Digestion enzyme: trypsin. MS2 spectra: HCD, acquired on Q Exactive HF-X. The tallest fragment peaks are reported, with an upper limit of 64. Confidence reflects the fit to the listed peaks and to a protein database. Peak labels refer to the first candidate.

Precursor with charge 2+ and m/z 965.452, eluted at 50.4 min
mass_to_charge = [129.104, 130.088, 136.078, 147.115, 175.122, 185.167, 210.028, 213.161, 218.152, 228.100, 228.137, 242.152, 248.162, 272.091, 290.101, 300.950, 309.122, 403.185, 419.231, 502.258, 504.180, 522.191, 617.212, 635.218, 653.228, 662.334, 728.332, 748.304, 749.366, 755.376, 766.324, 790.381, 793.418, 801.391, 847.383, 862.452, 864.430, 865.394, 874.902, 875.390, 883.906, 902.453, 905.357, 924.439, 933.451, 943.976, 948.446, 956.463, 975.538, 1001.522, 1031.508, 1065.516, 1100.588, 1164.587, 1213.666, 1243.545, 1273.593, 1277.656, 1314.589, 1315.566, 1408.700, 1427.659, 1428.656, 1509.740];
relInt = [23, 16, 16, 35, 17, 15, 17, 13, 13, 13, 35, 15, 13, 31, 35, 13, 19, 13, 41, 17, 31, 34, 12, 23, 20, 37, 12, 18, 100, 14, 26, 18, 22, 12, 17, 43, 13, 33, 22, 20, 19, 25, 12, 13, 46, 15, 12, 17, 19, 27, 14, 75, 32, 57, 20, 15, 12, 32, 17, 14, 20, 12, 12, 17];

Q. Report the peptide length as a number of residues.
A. Peptide length = 17 residues.

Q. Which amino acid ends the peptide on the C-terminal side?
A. Lysine (K)

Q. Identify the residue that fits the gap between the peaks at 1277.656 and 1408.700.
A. The gap is 131.044, which matches methionine (M), residue mass 131.040.

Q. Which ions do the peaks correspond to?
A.
129.104	y1-H2O
130.088	y1-NH3
147.115	y1
218.152	y2
272.091	b3-H2O
290.101	b3
504.180	b5-H2O
522.191	b5
635.218	b6-H2O
653.228	b6
728.332	y6
748.304	b7-H2O
755.376	y13²⁺
766.324	b7
801.391	y7-CH4SO
847.383	b8-H2O
864.430	y15²⁺
865.394	b8
933.451	parent-CH4SO²⁺
948.446	y8-H2O
956.463	parent-H2O²⁺
1065.516	b10
1100.588	y10-CH4SO
1164.587	y10
1213.666	y11-CH4SO
1277.656	y11
1408.700	y12
1509.740	y13

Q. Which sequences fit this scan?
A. DSSMTMLVVTHEM[Oxidation]SFAK, probability 99%

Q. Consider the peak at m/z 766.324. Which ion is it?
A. The peak at m/z 766.324 comes from b7, that is, the first 7 residues (DSSMTML), charge 1+.

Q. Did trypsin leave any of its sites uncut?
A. Missed sites: 0.